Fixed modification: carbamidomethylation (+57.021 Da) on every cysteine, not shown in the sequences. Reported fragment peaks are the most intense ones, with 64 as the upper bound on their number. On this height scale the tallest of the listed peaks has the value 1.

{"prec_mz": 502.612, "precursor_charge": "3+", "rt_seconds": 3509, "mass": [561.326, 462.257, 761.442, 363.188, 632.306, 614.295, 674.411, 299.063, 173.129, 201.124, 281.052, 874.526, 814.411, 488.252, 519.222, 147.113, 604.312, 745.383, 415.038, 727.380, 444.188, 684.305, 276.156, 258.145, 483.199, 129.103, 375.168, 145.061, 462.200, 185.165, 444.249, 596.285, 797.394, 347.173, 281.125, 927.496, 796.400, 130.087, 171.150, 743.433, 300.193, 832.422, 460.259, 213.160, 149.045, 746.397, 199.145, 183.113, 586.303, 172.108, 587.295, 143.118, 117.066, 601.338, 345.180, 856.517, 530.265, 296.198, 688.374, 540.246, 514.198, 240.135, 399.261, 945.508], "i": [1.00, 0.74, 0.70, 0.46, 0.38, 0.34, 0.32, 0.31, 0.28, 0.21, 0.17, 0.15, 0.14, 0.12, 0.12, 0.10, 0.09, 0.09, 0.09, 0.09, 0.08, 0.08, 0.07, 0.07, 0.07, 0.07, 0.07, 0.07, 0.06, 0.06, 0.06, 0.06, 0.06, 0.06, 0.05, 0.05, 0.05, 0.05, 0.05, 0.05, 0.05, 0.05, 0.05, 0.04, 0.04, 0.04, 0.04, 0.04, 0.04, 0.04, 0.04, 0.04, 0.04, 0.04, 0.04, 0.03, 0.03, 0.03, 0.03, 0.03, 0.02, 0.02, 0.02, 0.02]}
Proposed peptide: SGPGYGILSLVVSEK
How sure: 99%
Modified residues: none
Molecular formula: C68H112N16O22
Calculated mass: 1504.8137 Da
Matched intensity: 83%
Protein match: Tectonin beta-propeller repeat-containing protein 2 (TECPR2, O15040)
Residues the ladder does not order: S1-G2, P3-Y5
Peak annotations: {"117.066": "a2", "129.103": "y1-H2O", "130.087": "y1-NH3", "145.061": "b2", "147.113": "y1", "171.150": "internal VV-CO", "173.129": "internal LS-CO", "183.113": "internal LS-H2O", "185.165": "internal LV-CO", "199.145": "internal VV", "201.124": "internal LS", "213.160": "internal LV", "258.145": "y2-H2O", "276.156": "y2", "281.125": "b4-H2O", "300.193": "internal SLV", "345.180": "y3-H2O", "363.188": "y3", "375.168": "internal GPGY", "399.261": "internal SLVV", "444.188": "b5-H2O", "444.249": "y4-H2O", "462.200": "b5", "462.257": "y4", "488.252": "internal PGYGI", "519.222": "b6", "561.326": "y5", "601.338": "internal PGYGIL", "604.312": "a7", "614.295": "b7-H2O", "632.306": "b7", "674.411": "y6", "727.380": "b8-H2O", "743.433": "y7-H2O", "745.383": "b8", "761.442": "y7", "814.411": "b9-H2O", "832.422": "b9", "856.517": "y8-H2O", "874.526": "y8", "927.496": "b10-H2O", "945.508": "b10"}

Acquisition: Sampled organism(s): Homo sapiens. Fragmented using HCD.